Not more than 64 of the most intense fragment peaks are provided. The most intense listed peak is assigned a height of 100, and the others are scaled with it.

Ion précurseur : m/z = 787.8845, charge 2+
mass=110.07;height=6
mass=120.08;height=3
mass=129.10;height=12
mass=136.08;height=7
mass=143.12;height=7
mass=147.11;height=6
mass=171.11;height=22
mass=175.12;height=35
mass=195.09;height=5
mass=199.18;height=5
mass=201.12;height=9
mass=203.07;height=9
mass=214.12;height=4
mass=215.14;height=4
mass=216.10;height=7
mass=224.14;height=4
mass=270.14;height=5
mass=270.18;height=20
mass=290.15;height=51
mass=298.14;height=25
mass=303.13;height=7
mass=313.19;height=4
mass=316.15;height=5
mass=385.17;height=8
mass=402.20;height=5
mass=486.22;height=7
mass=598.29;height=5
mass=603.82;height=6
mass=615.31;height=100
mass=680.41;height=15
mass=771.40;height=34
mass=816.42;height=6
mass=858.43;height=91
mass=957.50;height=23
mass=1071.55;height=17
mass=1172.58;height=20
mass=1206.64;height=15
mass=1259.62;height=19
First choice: DSLSTNVSGVPLDDR (almost certain, 99%)
Modified residues: none | Explained intensity: 74% | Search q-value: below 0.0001
What each peak is:
mass=110.07;height=6 = unknown
mass=120.08;height=3 = unknown
mass=129.10;height=12 = unknown
mass=136.08;height=7 = unknown
mass=143.12;height=7 = unknown
mass=147.11;height=6 = unknown
mass=171.11;height=22 = unknown
mass=175.12;height=35 = y1
mass=195.09;height=5 = unknown
mass=199.18;height=5 = unknown
mass=201.12;height=9 = int(SL)
mass=203.07;height=9 = b2
mass=214.12;height=4 = int(NV)
mass=215.14;height=4 = unknown
mass=216.10;height=7 = int(TN)
mass=224.14;height=4 = unknown
mass=270.14;height=5 = unknown
mass=270.18;height=20 = unknown
mass=290.15;height=51 = y2
mass=298.14;height=25 = b3-H2O
mass=303.13;height=7 = int(STN)
mass=313.19;height=4 = unknown
mass=316.15;height=5 = b3
mass=385.17;height=8 = b4-H2O
mass=402.20;height=5 = unknown
mass=486.22;height=7 = b5-H2O
mass=598.29;height=5 = unknown
mass=603.82;height=6 = unknown
mass=615.31;height=100 = y5
mass=680.41;height=15 = unknown
mass=771.40;height=34 = y7
mass=816.42;height=6 = unknown
mass=858.43;height=91 = y8
mass=957.50;height=23 = y9
mass=1071.55;height=17 = y10
mass=1172.58;height=20 = y11
mass=1206.64;height=15 = unknown
mass=1259.62;height=19 = y12

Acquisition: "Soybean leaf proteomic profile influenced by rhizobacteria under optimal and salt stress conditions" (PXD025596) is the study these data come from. Material from Glycine max was analysed. Leaf protein extracted with a plant total protein kit after methanol/acetone washes, tryptic digestion, shotgun LC-MS/MS on Orbitrap, Mascot search against soybean RefSeq. The sample: material: leaf; setting: growth chamber, vermiculite; time: 28 days after planting. Protease for the digest: trypsin. The experiment used Q Exactive HF as its mass spectrometer.